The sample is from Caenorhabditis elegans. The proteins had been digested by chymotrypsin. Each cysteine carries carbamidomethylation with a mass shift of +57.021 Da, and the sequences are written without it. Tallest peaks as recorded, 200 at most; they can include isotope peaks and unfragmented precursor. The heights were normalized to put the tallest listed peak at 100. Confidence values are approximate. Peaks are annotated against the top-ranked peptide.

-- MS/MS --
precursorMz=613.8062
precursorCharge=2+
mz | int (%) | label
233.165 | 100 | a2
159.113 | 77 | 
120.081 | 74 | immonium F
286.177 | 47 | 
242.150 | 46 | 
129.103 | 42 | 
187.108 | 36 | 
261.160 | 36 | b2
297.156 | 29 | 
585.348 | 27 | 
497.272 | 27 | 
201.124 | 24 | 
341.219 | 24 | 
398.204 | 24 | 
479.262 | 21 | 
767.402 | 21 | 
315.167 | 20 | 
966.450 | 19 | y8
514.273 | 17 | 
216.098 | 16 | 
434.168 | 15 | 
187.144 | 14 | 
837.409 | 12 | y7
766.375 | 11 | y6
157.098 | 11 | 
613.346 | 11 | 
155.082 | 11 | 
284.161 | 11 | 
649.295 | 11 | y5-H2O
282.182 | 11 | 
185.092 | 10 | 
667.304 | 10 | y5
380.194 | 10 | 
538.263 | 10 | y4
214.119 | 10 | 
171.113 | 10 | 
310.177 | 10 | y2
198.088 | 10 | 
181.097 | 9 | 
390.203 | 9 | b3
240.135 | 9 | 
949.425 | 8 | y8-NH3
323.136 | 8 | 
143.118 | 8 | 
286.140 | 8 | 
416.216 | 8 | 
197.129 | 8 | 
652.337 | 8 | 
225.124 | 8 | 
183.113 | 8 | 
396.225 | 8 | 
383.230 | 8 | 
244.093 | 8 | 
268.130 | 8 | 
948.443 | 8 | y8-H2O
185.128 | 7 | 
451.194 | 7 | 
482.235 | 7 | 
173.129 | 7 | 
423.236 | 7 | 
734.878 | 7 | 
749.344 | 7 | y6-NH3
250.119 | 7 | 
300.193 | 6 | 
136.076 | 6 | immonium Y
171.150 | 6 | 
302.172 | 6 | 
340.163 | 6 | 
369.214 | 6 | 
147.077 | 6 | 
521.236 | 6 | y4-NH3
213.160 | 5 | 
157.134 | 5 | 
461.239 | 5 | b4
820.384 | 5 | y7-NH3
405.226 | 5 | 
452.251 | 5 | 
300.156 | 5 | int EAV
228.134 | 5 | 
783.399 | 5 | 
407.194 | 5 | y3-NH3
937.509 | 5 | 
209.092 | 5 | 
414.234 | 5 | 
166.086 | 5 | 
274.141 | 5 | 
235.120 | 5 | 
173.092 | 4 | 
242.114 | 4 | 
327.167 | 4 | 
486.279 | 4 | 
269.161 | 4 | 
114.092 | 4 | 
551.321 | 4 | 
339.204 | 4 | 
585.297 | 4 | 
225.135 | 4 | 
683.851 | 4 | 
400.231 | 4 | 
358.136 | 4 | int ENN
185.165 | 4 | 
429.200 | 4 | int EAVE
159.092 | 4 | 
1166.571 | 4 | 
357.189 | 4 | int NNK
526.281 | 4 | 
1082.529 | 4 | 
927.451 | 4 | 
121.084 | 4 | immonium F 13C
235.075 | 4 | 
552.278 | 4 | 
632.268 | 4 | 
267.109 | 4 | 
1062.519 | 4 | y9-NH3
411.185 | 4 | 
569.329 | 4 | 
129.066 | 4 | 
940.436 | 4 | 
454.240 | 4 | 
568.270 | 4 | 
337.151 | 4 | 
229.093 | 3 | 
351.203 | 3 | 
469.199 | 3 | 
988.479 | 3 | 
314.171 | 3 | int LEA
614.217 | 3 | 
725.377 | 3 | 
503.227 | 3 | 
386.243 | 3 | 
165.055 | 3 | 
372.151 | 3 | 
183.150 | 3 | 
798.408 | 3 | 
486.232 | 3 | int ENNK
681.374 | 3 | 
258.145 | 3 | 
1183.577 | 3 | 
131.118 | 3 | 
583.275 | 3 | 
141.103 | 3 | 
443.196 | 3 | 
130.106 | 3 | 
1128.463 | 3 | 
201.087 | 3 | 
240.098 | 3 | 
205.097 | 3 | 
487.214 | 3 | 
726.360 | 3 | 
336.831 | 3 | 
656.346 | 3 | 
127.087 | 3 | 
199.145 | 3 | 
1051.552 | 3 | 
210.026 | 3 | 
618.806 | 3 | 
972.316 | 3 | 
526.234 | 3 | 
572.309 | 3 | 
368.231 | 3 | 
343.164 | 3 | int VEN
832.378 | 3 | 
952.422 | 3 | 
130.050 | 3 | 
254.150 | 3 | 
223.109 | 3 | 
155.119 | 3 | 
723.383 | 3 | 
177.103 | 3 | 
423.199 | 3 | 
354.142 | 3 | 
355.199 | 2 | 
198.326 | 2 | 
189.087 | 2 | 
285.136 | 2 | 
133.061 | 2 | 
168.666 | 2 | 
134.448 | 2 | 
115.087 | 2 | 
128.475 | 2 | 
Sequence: FLEAVENNKY
Probability: 99%
Modifications: none; Formula: C56H83N13O18; Calculated monoisotopic mass: 1225.5979 Da; From protein: Zinc finger CCCH domain-containing protein 15 homolog (F27D4.4, Q93618); Protein's organism: Caenorhabditis elegans